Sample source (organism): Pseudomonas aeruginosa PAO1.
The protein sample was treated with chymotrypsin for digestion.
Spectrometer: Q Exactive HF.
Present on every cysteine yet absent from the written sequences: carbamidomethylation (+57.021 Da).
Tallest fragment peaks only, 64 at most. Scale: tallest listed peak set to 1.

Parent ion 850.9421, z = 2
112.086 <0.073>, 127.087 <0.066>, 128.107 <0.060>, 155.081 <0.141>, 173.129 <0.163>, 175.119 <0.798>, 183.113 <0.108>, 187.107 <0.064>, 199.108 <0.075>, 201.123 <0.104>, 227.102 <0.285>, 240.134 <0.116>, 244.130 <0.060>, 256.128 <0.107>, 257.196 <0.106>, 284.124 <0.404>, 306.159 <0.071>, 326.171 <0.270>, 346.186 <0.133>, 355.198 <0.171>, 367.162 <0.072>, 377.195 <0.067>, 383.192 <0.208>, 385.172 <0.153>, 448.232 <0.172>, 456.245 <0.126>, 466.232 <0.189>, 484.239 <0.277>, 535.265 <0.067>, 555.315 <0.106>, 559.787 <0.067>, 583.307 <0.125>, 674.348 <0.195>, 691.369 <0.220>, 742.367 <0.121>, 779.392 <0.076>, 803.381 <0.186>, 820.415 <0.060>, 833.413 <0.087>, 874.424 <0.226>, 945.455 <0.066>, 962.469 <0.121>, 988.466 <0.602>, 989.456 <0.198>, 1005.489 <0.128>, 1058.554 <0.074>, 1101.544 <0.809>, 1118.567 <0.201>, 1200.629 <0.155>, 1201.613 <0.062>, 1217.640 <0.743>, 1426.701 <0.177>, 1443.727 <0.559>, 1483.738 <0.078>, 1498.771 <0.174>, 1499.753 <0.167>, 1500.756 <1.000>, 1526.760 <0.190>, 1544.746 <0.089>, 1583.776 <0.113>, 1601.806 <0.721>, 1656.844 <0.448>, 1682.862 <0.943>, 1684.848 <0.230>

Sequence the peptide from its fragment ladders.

The 2+ precursor ion, m/z 850.9421, has neutral mass 1699.870 Da.

y ions, from the C-terminus, starting at water plus a proton (19.018):
y1 175.119: +156.101 = R
y2 306.159: +131.040 = M
y3 377.195: +71.036 = A
y4 448.232: +71.037 = A
y6 691.369: +243.137 = a gap, perhaps D + K, or R + S
y7 820.415: +129.046 = E
y9 1005.489: +185.074 = a gap, perhaps A + N, or G + Q
y10 1118.567: +113.078 = L/I
y11 1217.640: +99.073 = V
y13 1443.727: +226.087 = a gap, perhaps E + P
y14 1500.756: +57.029 = G
y15 1601.806: +101.050 = T
MH+ - last y ion: 99.07 = V

Stepping through the b ions from the N-terminus, beginning from a proton (1.007):
b2 201.123: +200.116 = a gap, perhaps L/I + S, or T + V
b4 355.198: +154.075 = a gap, perhaps G + P
b5 484.239: +129.041 = E
b6 583.307: +99.068 = V
b(n) 1526.760: +943.453 = a stretch that the mass alone does not identify
MH+ less water exceeds the last b ion by 156.11, corresponding to R

Across the two ladders, b 355.198 to the complement of y 1443.727: 97.04 = P

These steps get as far as VTGPEVL<gap 185.074>E<gap 243.137>AAMR, leaving the gaps open. Leu and Ile weigh the same, so both are written L.

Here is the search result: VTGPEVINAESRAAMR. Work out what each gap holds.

NA weighs 185.080, for the gap of 185.074.
SR weighs 243.133, for the gap of 243.137.
Its calculated mass is 1699.868 Da, and the precursor gives 1699.870.

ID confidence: 0.99
Matched peaks:
- y1, 175.119
- y2, 306.159
- y3, 377.195
- y4, 448.232
- y6, 691.369
- y7, 820.415
- y9, 1005.489
- y10, 1118.567
- y10²⁺, 559.787
- y11, 1217.640
- y13, 1443.727
- y14, 1500.756
- y15, 1601.806
- b2, 201.123
- b4, 355.198
- b5, 484.239
- b6, 583.307
- b15, 1526.760
- y7-NH3, 803.381
- y8-NH3, 874.424
- y9-NH3, 988.466
- y10-NH3, 1101.544
- y13-NH3, 1426.701
- y14-NH3, 1483.738
- y14-NH3²⁺, 742.367
- b2-H2O, 183.113
- b3-H2O, 240.134
- b5-H2O, 466.232
- a2, 173.129
- a5, 456.245
- a6, 555.315
- a15, 1498.771
- internal-GP-CO, 127.087
- internal-GP, 155.081
- internal-PE-CO, 199.108
- internal-PE, 227.102
- internal-TGP, 256.128
- internal-GPE, 284.124
- internal-PEV, 326.171
- internal-GPEV, 383.192
- internal-TGPE, 385.172
- R-NH3 immonium, 112.086